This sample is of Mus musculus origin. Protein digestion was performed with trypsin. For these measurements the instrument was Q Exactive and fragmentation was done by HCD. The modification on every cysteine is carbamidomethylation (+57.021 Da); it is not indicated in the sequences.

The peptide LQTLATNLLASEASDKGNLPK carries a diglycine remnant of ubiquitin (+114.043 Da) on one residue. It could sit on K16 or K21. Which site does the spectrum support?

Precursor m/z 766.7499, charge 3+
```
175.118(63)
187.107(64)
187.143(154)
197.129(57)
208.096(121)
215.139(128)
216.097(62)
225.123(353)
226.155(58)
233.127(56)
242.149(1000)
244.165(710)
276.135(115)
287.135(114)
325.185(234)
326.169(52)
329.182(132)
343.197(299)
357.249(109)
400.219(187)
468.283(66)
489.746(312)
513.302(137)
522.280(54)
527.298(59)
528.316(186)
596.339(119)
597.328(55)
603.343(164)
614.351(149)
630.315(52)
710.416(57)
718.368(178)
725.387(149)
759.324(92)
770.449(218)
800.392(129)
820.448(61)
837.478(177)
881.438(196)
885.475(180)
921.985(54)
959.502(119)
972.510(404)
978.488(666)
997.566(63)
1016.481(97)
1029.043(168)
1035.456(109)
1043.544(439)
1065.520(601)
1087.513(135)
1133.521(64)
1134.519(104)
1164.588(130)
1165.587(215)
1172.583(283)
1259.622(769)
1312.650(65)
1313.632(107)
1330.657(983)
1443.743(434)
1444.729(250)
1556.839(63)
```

y2 at 244.165, y3 at 357.249 and y5 at 528.316: consistent with K16, not with K21. It is on K16, making the peptide LQTLATNLLASEASDK[GG]GNLPK.

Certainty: 99%
Annotated peaks: {"internal TL-CO": 187.14, "internal TL-H2O": 197.13, "internal TL": 215.14, "internal TN": 216.10, "b2-NH3": 225.12, "y2-H2O": 226.16, "b2": 242.15, "y2": 244.17, "internal ATN": 287.14, "b3-H2O": 325.19, "b3-NH3": 326.17, "internal TNL": 329.18, "b3": 343.20, "y3": 357.25, "internal LATN": 400.22, "y9++": 522.28, "y5": 528.32, "y11++": 630.32, "b7-NH3": 725.39, "y6": 770.45, "b8-H2O": 837.48, "y7": 885.48, "y17++": 921.99, "y8": 972.51, "y19++": 1029.04, "y9": 1043.54, "y10": 1172.58, "y11": 1259.62, "y12-H2O": 1312.65, "y12-NH3": 1313.63, "y12": 1330.66, "y13": 1443.74, "y14": 1556.84}